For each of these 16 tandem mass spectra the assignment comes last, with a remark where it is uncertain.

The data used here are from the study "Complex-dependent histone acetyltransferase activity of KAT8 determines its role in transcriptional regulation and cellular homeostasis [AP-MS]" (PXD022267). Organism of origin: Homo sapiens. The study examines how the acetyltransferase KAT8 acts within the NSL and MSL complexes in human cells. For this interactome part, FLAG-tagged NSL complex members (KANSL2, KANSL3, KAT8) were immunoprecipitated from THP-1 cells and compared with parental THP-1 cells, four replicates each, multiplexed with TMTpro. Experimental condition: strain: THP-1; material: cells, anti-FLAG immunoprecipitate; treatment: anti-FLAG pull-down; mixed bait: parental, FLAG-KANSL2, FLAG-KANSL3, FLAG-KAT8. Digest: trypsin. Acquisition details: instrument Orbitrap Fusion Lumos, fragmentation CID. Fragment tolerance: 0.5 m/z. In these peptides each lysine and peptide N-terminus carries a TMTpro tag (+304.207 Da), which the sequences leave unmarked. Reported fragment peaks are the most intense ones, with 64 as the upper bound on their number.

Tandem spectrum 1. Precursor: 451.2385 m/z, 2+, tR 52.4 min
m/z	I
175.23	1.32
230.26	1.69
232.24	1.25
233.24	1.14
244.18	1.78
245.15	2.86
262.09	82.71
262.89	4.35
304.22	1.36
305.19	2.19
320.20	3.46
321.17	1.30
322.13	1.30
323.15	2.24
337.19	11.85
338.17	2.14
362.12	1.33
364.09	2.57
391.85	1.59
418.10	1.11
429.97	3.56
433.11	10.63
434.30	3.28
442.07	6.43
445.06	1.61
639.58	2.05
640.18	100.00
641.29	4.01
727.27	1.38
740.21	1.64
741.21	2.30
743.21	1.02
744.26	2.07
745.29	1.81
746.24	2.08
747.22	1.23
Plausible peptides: unassigned

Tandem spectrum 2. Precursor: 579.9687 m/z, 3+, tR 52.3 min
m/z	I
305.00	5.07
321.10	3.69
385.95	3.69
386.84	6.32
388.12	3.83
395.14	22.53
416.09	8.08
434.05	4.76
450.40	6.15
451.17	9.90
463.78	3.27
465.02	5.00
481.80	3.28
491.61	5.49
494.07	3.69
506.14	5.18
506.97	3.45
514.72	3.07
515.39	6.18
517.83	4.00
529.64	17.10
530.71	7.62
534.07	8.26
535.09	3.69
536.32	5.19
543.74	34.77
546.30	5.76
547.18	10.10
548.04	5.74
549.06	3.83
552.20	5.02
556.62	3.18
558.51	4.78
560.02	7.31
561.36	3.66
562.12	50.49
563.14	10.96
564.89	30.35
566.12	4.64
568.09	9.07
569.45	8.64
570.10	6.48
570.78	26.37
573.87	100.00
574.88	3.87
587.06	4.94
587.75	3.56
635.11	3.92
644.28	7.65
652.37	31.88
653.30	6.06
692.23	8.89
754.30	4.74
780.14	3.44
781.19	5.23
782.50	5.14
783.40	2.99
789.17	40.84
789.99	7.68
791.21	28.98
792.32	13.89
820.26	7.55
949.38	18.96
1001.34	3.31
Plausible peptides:
1) EEEQEHSNK	fairly high, 95%
Backbone bonds with an ion: 6 of 8
Protein's organism: Homo sapiens
Stretches of unproven order: S7-N8
Annotation:
451.17 y_1
652.37 y_3
789.17 y_4
395.14 y_4(2+)
434.05 b_1
692.23 b_3
820.26 b_4
949.38 b_5
543.74 b_6(2+)
547.18 y_2-18
573.87 precursor-18(3+)
653.30 y_3 isotope
789.99 y_4 isotope

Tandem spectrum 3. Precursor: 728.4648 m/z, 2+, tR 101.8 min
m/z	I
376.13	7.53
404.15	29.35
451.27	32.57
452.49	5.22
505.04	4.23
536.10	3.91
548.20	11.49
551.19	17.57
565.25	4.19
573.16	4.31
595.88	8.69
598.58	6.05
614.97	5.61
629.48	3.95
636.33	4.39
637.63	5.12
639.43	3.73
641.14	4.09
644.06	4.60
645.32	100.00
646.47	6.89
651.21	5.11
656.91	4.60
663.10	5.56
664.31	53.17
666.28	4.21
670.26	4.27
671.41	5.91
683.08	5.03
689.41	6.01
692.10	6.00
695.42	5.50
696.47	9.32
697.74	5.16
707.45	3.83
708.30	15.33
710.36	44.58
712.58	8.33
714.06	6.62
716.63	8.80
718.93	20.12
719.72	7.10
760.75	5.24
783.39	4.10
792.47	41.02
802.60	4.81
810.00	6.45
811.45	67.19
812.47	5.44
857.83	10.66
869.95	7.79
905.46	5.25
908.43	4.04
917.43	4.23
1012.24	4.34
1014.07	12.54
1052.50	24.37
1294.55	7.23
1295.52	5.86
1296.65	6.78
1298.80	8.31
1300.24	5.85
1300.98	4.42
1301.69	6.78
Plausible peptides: unidentified

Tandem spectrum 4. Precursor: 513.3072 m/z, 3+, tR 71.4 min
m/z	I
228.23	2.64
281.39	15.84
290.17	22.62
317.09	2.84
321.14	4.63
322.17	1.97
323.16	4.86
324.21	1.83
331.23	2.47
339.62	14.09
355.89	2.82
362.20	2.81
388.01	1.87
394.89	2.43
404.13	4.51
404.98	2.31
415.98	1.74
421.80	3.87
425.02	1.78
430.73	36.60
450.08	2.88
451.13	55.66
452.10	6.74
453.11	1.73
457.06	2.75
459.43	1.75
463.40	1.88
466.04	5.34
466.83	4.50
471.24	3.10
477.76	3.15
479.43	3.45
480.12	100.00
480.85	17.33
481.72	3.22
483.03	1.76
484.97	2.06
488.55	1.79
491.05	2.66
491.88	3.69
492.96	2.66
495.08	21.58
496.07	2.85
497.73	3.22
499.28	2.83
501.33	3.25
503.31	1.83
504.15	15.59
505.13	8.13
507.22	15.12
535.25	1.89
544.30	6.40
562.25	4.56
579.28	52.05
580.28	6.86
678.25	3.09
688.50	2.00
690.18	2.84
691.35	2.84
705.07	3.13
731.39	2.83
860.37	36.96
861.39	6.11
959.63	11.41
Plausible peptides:
1) LSPEEVQK	medium, 75%
Annotation:
451.13 y_1
579.28 y_2
290.17 y_2(2+)
678.25 y_3
339.62 y_3(2+)
404.13 y_4(2+)
731.39 b_4
860.37 b_5
430.73 b_5(2+)
959.63 b_6
480.12 b_6(2+)
544.30 b_7(2+)
562.25 y_2-17
507.22 precursor-18(3+)
452.10 y_1 isotope
580.28 y_2 isotope
861.39 b_5 isotope

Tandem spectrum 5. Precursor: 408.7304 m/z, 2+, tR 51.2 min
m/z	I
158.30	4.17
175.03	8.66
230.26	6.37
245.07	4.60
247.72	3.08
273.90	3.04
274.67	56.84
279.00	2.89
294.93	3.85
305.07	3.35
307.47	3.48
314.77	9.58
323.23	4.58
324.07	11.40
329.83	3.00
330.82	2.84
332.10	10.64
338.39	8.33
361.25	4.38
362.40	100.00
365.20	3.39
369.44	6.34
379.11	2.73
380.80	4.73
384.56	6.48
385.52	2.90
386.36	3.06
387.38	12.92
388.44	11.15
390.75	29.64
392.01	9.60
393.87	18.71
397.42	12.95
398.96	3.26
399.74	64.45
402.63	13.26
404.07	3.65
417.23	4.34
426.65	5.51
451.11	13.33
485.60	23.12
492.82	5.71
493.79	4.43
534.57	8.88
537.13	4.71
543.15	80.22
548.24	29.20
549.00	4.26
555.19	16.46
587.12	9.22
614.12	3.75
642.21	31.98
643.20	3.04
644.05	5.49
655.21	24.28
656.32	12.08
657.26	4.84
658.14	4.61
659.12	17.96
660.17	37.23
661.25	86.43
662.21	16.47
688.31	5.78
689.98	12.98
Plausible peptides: unknown

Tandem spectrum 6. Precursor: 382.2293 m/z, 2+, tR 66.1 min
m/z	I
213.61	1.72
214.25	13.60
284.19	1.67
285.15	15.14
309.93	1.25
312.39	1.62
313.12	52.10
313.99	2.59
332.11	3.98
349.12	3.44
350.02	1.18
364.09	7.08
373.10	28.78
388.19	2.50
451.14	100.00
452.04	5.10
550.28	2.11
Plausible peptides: unknown

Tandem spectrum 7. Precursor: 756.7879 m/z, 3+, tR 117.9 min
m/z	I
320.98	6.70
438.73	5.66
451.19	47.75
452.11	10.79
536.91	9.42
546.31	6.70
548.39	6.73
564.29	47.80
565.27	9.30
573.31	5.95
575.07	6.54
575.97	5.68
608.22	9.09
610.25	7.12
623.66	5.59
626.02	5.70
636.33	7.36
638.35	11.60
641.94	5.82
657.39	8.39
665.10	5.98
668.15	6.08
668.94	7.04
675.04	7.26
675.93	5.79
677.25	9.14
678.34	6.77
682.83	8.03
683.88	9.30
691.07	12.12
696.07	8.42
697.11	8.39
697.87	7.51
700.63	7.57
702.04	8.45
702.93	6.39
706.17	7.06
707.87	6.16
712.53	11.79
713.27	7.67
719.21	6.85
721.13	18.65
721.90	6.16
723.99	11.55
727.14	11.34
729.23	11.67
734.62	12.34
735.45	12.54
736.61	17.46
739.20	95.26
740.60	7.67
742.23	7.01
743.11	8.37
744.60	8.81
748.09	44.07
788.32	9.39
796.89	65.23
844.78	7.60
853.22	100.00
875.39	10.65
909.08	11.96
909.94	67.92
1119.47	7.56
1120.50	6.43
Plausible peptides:
1) IEQLSPFPFDLLLK	low, 60%
Annotation:
451.19 y_1
564.29 y_2
677.25 y_3
875.39 b_5
1119.47 b_7
682.83 b_9(2+)
796.89 b_11(2+)
853.22 b_12(2+)
909.94 b_13(2+)
546.31 y_2-18
788.32 b_4 or y_11-18(2+)
452.11 y_1 isotope
565.27 y_2 isotope
1120.50 b_7 isotope

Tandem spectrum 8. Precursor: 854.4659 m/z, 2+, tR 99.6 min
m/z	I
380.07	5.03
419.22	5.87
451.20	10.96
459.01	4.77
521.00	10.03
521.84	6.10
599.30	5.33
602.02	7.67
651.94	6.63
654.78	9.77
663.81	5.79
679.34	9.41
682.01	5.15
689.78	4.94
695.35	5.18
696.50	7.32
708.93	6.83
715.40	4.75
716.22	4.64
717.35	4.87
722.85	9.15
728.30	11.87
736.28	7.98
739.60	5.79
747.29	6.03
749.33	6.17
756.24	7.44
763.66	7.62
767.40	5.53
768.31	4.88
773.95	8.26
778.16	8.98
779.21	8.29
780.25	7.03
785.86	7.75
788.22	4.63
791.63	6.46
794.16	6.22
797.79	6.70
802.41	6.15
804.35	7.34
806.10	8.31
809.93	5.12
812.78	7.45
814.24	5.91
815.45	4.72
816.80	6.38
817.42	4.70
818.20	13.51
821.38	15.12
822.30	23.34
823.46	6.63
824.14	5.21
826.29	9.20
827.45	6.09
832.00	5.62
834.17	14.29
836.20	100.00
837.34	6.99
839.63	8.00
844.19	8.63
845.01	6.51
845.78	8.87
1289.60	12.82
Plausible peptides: not identified

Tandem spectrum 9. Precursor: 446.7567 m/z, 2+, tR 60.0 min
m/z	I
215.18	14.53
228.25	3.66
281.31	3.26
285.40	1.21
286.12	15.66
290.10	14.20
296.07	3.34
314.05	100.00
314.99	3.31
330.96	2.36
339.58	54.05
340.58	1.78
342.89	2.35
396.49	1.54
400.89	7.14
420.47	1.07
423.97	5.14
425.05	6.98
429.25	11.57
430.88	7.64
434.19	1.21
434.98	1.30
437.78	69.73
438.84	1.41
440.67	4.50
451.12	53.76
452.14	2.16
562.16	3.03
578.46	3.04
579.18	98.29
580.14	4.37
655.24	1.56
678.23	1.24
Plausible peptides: unidentified

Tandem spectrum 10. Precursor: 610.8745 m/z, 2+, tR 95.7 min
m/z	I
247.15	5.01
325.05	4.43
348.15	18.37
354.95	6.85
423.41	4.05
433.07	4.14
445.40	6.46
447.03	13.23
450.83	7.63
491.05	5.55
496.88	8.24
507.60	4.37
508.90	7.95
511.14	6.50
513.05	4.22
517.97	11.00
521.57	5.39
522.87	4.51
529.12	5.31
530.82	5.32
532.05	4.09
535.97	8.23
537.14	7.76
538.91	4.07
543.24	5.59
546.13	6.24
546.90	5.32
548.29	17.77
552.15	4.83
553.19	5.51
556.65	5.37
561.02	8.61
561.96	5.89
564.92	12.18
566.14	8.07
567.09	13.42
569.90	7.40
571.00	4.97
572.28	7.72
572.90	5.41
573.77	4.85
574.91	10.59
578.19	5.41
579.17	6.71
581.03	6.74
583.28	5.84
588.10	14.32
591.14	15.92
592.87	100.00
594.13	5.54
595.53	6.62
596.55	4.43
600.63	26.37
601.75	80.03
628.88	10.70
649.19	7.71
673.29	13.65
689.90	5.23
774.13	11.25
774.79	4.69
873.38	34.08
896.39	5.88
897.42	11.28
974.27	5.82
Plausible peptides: no confident match

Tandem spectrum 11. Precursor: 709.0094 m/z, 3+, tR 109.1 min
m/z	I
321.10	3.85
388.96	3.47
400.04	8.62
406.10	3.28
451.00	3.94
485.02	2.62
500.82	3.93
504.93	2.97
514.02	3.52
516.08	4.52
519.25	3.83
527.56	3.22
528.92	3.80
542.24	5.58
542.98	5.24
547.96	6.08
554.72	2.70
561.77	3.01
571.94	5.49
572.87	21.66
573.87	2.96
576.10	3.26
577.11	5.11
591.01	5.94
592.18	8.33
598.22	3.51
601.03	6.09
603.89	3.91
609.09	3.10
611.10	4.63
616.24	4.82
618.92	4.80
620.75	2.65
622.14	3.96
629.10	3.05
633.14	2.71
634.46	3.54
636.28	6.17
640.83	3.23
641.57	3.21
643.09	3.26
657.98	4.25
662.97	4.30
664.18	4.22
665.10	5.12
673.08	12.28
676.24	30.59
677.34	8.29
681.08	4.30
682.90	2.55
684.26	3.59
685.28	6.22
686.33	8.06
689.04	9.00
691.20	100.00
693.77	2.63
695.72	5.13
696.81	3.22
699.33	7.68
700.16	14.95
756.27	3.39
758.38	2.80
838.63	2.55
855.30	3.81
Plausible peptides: no reliable match

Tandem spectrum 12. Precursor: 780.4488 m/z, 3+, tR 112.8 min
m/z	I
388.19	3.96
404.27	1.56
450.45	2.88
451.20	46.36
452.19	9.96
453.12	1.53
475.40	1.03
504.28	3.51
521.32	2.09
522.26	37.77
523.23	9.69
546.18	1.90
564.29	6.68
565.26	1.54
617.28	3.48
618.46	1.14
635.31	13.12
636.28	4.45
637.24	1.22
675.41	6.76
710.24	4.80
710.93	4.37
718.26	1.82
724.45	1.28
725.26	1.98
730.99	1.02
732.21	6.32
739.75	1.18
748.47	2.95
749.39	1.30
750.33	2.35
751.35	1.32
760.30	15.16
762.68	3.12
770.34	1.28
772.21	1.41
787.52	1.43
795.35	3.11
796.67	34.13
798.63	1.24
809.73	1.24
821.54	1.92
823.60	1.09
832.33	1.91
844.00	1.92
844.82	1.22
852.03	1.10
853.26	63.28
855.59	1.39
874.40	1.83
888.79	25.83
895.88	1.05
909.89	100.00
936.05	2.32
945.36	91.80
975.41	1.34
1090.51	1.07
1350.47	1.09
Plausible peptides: no peptide assigned

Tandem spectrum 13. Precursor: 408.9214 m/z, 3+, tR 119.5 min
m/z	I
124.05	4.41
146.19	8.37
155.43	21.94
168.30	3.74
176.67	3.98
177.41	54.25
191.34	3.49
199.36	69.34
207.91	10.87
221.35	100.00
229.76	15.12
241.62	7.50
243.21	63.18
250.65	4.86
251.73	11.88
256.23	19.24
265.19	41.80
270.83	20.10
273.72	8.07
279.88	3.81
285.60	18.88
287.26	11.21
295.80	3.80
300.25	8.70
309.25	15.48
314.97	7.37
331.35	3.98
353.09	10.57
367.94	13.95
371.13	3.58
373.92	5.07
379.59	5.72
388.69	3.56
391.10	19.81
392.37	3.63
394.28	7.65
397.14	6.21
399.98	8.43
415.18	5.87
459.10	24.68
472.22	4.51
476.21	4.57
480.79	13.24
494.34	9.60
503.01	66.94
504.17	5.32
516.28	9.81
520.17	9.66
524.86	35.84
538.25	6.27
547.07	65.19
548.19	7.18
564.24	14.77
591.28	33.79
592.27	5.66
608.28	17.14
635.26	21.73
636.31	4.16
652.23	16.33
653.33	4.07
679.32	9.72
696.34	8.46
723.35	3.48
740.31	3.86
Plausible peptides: not identified

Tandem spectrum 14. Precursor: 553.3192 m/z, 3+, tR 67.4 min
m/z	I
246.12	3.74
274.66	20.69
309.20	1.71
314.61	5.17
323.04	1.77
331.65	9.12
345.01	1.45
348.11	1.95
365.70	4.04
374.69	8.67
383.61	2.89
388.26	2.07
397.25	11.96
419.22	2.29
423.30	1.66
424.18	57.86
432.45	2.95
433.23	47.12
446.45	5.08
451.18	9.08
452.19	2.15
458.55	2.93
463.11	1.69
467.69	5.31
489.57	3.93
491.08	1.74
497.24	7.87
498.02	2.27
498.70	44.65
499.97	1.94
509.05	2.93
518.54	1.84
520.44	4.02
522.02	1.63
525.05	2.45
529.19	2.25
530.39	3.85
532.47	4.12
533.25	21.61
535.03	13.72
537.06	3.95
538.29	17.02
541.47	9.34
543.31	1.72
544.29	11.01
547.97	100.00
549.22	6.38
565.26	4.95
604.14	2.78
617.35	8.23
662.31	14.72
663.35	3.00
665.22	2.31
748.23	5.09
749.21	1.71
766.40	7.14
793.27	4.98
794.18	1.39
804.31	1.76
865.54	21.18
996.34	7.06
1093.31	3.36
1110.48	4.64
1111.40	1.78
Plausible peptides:
1) SATTTVMNPK	high, 99%
Backbone bonds with an ion: 7 of 9
Protein's organism: Homo sapiens
Stretches of unproven order: S1-T3
Annotation:
451.18 y_1
274.66 y_2(2+)
662.31 y_3
331.65 y_3(2+)
793.27 y_4
397.25 y_4(2+)
497.24 y_6(2+)
547.97 y_7(2+)
665.22 b_4
766.40 b_5
383.61 b_5(2+)
865.54 b_6
996.34 b_7
498.70 b_7(2+)
1110.48 b_8
374.69 b_5-18(2+)
424.18 b_6-18(2+)
433.23 b_6(2+) or y_1-18
452.19 y_1 isotope
663.35 y_3 isotope
794.18 y_4 isotope
1111.40 b_8 isotope

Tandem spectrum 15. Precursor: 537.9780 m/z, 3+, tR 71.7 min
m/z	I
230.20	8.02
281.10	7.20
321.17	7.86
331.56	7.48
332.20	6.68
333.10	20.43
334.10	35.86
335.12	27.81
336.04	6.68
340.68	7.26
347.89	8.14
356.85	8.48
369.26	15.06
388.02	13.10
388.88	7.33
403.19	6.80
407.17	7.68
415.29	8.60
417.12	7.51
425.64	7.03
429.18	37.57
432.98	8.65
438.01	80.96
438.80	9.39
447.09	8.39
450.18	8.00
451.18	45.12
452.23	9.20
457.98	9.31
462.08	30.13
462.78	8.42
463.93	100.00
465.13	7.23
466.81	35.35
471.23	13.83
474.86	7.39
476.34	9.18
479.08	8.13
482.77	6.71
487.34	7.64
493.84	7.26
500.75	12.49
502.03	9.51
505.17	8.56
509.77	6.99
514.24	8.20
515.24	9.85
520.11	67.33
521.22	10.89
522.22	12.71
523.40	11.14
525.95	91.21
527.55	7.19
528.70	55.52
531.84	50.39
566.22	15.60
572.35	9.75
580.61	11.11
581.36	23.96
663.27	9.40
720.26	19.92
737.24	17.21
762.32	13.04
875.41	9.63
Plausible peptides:
1) QLDTLGNDK	high, 99%
Backbone bonds with an ion: 6 of 8
Protein's organism: Homo sapiens
Stretches of unproven order: Q1-D3
Annotation:
451.18 y_1
566.22 y_2
340.68 y_3(2+)
737.24 y_4
369.26 y_4(2+)
425.64 y_5(2+)
476.34 y_6(2+)
762.32 b_4
875.41 b_5
438.01 b_5(2+)
466.81 b_6(2+)
663.27 y_3-17
429.18 b_5-18(2+)
572.35 b_8-18(2+)
581.36 b_8(2+) or y_8-18(2+)
531.84 precursor-18(3+)
452.23 y_1 isotope

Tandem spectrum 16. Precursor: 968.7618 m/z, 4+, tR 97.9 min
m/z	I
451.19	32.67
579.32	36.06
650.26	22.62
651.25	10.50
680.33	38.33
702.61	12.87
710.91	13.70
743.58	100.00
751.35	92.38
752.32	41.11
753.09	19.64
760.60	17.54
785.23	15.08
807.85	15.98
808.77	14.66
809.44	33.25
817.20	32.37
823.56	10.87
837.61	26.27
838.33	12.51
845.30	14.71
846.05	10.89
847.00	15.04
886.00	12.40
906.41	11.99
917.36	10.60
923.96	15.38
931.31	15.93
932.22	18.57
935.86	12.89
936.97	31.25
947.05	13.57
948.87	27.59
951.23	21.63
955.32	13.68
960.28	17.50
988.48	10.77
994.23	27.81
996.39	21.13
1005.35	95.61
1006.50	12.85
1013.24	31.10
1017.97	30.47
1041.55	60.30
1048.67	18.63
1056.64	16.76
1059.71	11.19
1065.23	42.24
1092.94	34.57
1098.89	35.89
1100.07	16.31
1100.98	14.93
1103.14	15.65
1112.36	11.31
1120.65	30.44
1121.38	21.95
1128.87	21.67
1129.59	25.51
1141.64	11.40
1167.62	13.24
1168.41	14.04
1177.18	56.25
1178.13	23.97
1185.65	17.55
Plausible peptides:
1) M(ox)VVPTQSAQGTVIGSSPQM(ox)SGMAALAAAAAATQK	low, 45%
2) M(ox)VVPTQSAQGTVIGSSPQMSGM(ox)AALAAAAAATQK	low, 40%
3) MVVPTQSAQGTVIGSSPQM(ox)SGM(ox)AALAAAAAATQK	very low, 5%
Protein's organism: Homo sapiens
Annotation, assuming the first:
451.19 y_1
579.32 y_2
680.33 y_3
751.35 y_4
1005.35 y_18(2+)
1048.67 y_19(2+)
1120.65 y_21(2+)
1177.18 y_22(2+)
650.26 b_3
651.25 b_3 isotope
752.32 y_4 isotope